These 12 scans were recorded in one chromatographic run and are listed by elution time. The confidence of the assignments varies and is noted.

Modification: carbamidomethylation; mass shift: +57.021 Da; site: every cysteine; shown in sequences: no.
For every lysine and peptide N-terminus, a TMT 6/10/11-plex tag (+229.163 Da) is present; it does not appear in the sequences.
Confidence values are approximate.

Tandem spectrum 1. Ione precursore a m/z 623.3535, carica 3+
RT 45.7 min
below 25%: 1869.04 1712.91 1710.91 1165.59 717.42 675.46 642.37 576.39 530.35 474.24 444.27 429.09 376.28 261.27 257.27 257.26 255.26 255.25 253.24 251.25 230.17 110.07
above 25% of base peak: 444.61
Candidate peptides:
  EDSNRPGAHVTVK (high)
Modified residues: only the fixed ones
Matched intensity: 7%
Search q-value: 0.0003
Source protein: Heterogeneous nuclear ribonucleoprotein A1a (A0A3Q2CX48)
Measured neutral mass: 1867.039 Da
Order not fixed by the main ion series: E1-D2, S3-H9, T11-V12
Ions assigned: imm(H) (110.07), tag ion (230.17), y1+ (376.28), b2+ (474.24), y3+ (576.39), y4+ (675.46)

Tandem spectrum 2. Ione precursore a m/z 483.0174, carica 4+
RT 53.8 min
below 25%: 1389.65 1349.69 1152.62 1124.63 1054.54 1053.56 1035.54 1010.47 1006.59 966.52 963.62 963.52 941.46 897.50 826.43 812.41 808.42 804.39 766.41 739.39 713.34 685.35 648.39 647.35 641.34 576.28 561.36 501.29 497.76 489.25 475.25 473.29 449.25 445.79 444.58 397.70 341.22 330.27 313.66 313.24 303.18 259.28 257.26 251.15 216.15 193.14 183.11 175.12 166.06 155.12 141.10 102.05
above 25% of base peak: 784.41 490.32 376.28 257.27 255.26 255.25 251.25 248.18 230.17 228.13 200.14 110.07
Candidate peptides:
  NIIHGSDSVESANK (very high)
Modified residues: only the fixed ones
Matched intensity: 34%
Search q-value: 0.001
Source protein: Nucleoside diphosphate kinase (A0A3Q2DDV6)
Measured neutral mass: 1928.040 Da
Order not fixed by the main ion series: N1-D7
Ions assigned: imm(E) (102.05), imm(H) (110.07), tag ion (230.17), y1+ (376.28), y2-NH3+ (473.29), b7-NH3++ (475.25), y2+ (490.32), y3+ (561.36), b10++ (641.34), y4+ (648.39), y13-H2O++ (784.41), y7+ (963.52), b7+ (966.52), b8-H2O+ (1035.54), b8+ (1053.56), a9+ (1124.63), b9+ (1152.62)

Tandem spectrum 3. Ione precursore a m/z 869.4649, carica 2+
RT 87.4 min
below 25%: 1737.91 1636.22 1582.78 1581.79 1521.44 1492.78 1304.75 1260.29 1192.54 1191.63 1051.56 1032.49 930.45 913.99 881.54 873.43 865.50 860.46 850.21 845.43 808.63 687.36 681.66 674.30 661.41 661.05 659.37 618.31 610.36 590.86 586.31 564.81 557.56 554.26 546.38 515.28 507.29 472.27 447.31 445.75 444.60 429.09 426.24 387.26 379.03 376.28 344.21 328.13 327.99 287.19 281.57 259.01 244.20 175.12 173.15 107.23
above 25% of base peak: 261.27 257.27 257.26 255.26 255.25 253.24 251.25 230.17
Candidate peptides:
  GGAGGGTGEGFDVAK (very high)
Modified residues: only the fixed ones
Matched intensity: 28%
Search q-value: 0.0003
Source protein: Developmentally-regulated GTP-binding protein 1 (A0A3Q2CJ66)
Measured neutral mass: 1736.915 Da
Order not fixed by the main ion series: A3-G4, G8-E9
Ions assigned: tag ion (230.17), b1+ (287.19), b2+ (344.21), y1+ (376.28), a3+ (387.26), y2+ (447.31), b4+ (472.27), y3+ (546.38), b6+ (586.31), a7+ (659.37), y4+ (661.41), b7+ (687.36), a9+ (845.43), precursor-H2O++ (860.46), y6+ (865.50), b9+ (873.43), b10+ (930.45), y8+ (1051.56), y10-H2O+ (1191.63), b12+ (1192.54), precursor+ (1737.91)

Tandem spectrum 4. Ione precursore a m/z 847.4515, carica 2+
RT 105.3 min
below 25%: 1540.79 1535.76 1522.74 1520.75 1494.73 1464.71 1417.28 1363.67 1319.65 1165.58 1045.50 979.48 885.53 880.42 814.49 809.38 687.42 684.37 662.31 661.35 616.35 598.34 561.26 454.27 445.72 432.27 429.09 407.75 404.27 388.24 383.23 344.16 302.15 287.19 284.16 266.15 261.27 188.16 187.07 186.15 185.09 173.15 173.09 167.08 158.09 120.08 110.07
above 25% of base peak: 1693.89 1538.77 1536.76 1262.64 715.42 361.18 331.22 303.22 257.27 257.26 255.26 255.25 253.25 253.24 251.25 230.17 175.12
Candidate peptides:
  TTPSVVAFTAEGER (very high)
Modified residues: only the fixed ones
Matched intensity: 46%
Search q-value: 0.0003
Measured neutral mass: 1692.888 Da
Order not fixed by the main ion series: A10-E11, G12-E13
Ions assigned: imm(F) (120.08), y1-NH3+ (158.09), y1+ (175.12), tag ion (230.17), internal-PSV-H2O (266.15), internal-PSV (284.16), a1+ (303.22), b1+ (331.22), y3-NH3+ (344.16), y3+ (361.18), internal-PSVV (383.23), a2+ (404.27), b2+ (432.27), internal-PSVVA (454.27), y5+ (561.26), b4-H2O+ (598.34), b4+ (616.35), y6+ (662.31), a5+ (687.42), b5+ (715.42), y7+ (809.38), b6+ (814.49), y8+ (880.42), b7+ (885.53), y9+ (979.48), y11+ (1165.58), y12+ (1262.64), precursor+ (1693.89)

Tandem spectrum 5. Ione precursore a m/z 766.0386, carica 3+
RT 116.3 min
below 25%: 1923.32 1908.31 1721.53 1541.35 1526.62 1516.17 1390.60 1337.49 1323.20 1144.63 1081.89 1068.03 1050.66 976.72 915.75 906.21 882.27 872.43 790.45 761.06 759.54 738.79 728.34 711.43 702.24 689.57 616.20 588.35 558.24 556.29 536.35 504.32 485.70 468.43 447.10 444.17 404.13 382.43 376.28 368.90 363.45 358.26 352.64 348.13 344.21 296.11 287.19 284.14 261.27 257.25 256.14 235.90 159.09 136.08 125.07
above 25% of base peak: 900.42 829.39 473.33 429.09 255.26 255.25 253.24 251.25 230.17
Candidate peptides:
  NPDGDTAPWCYTTDPK (very high)
Modified residues: only the fixed ones
Matched intensity: 38%
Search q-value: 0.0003
Source protein: Plasminogen (A0A3Q2D697)
Measured neutral mass: 2295.094 Da
Order not fixed by the main ion series: P2-D3, G4-D5, P8-Y11
Ions assigned: imm(Y) (136.08), imm(W) (159.09), tag ion (230.17), b1+ (344.21), y1-H2O+ (358.26), y1+ (376.28), internal-PWC (444.17), y2+ (473.33), b3+ (556.29), y3+ (588.35), b5+ (728.34), y5+ (790.45), b6+ (829.39), a7+ (872.43), b7+ (900.42)

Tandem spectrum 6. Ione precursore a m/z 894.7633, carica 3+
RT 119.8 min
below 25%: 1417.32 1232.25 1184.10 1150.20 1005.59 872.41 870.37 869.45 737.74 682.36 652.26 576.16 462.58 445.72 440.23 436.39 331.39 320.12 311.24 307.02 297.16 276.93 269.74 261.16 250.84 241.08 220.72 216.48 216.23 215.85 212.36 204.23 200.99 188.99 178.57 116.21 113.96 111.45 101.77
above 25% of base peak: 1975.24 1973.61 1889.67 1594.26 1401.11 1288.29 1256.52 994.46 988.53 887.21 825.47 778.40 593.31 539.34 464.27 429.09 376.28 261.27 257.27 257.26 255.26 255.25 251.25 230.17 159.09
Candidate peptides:
  SFEGQTDQQEEWYGTQYK (high)
Modified residues: only the fixed ones
Matched intensity: 25%
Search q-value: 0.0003
Source protein: Insulin-degrading enzyme (A0A3Q2FJJ0)
Measured neutral mass: 2681.268 Da
Order not fixed by the main ion series: S1-F2, G4-Q5, T6-D7, Q8-W12, G14-Q16
Ions assigned: imm(W) (159.09), tag ion (230.17), y1+ (376.28), b2+ (464.27), y2+ (539.34), b3+ (593.31), b5+ (778.40), y5+ (825.47), y6+ (988.53), b7+ (994.46)

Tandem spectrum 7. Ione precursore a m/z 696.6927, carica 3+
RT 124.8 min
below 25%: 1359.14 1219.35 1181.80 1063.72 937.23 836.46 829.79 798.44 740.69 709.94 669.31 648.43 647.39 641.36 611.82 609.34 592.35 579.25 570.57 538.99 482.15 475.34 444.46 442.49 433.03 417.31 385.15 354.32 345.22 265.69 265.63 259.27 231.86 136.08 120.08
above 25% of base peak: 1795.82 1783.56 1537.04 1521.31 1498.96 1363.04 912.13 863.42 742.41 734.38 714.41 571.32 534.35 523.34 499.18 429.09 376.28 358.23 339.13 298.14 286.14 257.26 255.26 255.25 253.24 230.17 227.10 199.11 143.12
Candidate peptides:
  AGPWTPEASVEYPEAVR (high)
Modified residues: only the fixed ones
Matched intensity: 22%
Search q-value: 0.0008
Source protein: Betaine-homocysteine methyltransferase (A0A3Q2CYV1)
Measured neutral mass: 2087.056 Da
Order not fixed by the main ion series: A1-G2, P3-W4, P6-V10, P13-E14, A15-R17
Ions assigned: imm(Y) (136.08), tag ion (230.17), y3+ (345.22), b2+ (358.23), y5+ (571.32), b4+ (641.36), a5+ (714.41), y6+ (734.38), b5+ (742.41), y7+ (863.42)

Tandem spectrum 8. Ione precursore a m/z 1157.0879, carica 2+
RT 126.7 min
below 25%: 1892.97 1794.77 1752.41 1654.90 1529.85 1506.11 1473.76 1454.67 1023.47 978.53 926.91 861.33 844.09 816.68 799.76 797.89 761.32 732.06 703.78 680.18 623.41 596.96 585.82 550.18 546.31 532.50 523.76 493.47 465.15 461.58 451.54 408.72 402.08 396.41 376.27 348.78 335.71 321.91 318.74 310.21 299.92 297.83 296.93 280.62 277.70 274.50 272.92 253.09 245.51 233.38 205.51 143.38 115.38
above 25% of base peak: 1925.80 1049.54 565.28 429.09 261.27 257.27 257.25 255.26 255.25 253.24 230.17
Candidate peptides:
  YGDLTEDQLPSCESLK (high)
Modified residues: only the fixed ones
Matched intensity: 14%
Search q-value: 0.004
Source protein: Phosphoglycerate mutase (A0A3Q2FZI5)
Measured neutral mass: 2312.161 Da
Order not fixed by the main ion series: Y1-D3, L4-D7, Q8-L9, P10-L15
Ions assigned: tag ion (230.17), y1+ (376.27), b3+ (565.28), b7+ (1023.47), y7+ (1049.54)

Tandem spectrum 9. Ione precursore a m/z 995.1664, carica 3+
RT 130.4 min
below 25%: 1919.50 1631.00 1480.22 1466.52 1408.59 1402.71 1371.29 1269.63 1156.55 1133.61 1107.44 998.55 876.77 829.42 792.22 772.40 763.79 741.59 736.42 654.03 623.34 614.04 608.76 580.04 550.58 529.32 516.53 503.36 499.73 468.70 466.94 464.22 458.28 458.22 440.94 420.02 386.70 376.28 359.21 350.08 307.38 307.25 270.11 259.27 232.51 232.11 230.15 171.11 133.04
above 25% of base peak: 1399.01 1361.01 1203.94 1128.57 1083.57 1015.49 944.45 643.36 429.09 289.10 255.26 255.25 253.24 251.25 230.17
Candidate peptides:
  EVANEGDALVAGGVCQTPSYLSCK (very high)
Modified residues: only the fixed ones
Matched intensity: 34%
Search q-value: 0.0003
Measured neutral mass: 2982.477 Da
Order not fixed by the main ion series: V10-T17, P18-Y20, S22-C23
Ions assigned: imm(C(cam)) (133.04), tag ion (230.17), b1+ (359.21), y1+ (376.28), b2+ (458.28), b3+ (529.32), y3+ (623.34), b4+ (643.36), y4+ (736.42), b5+ (772.40), b6+ (829.42), b7+ (944.45), b8+ (1015.49), y7+ (1083.57), b9+ (1128.57)

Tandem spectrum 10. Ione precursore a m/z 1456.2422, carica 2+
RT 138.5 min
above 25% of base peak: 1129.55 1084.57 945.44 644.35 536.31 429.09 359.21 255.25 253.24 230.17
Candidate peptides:
  EVADEGDALVAGGVSQTPSYLSCK (low)
Measured neutral mass: 2910.470 Da
Ions assigned: tag ion (230.17), b1+ (359.21), y2+ (536.31), b4+ (644.35), b7+ (945.44), b9+ (1129.55)

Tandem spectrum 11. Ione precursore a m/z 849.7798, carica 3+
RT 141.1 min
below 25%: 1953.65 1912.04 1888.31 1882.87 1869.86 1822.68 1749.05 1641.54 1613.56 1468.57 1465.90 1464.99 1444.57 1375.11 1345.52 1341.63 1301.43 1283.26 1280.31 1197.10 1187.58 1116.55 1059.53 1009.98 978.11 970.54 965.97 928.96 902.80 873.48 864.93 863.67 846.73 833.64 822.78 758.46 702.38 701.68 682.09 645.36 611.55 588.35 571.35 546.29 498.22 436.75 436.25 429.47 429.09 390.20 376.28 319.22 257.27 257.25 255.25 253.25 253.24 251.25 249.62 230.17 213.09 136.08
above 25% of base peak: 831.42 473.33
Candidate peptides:
  CVGVGEIDGAIYNPDGIDPK (very high)
Modified residues: only the fixed ones
Matched intensity: 50%
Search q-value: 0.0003
Source protein: Glutamate dehydrogenase (A0A3Q2DEG7)
Measured neutral mass: 2546.318 Da
Order not fixed by the main ion series: V2-G3, I7-D8, I11-N13, G16-I17
Ions assigned: imm(Y) (136.08), internal-PD (213.09), tag ion (230.17), y1+ (376.28), b1+ (390.20), y2+ (473.33), internal-PDGID (498.22), b3+ (546.29), y3+ (588.35), b4+ (645.36), b5+ (702.38), y5+ (758.46), b6+ (831.42), y6+ (873.48), y7+ (970.54), b8+ (1059.53), b9+ (1116.55), b10+ (1187.58)

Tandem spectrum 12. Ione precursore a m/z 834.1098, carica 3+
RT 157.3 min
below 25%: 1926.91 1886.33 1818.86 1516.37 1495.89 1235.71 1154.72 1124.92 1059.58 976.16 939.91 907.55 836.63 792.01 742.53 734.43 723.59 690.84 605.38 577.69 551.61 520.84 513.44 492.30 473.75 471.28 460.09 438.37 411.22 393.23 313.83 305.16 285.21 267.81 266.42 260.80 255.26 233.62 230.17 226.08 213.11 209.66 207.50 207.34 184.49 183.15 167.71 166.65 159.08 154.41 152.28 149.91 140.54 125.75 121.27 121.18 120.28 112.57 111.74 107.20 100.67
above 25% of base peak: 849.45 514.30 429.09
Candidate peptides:
  YVLEDPLAEENQGSVIPIER (high)
Modified residues: only the fixed ones
Matched intensity: 33%
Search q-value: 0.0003
Source protein: BAAT/Acyl-CoA thioester hydrolase C-terminal domain-containing protein (A0A3Q2E0I6)
Measured neutral mass: 2499.308 Da
Order not fixed by the main ion series: P6-L7, A8-I16, P17-R20
Ions assigned: tag ion (230.17), b1+ (393.23), internal-PLAE (411.22), b2+ (492.30), y4+ (514.30), b3+ (605.38), b4+ (734.43), b5+ (849.45), b7+ (1059.58)

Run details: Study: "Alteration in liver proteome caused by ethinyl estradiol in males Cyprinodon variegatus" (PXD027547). Sample from Cyprinodon variegatus. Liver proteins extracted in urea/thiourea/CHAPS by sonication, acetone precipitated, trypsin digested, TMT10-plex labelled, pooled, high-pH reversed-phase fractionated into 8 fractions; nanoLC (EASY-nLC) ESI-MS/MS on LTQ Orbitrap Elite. Recorded for this sample: run type: fraction series; material: liver; sex: male; TMT mix: 5 ethinyl estradiol 100 ng/L pools and 5 solvent control (DMSO) pools; time: 7 days exposure. Digested with trypsin. Instrument used: LTQ Orbitrap Elite.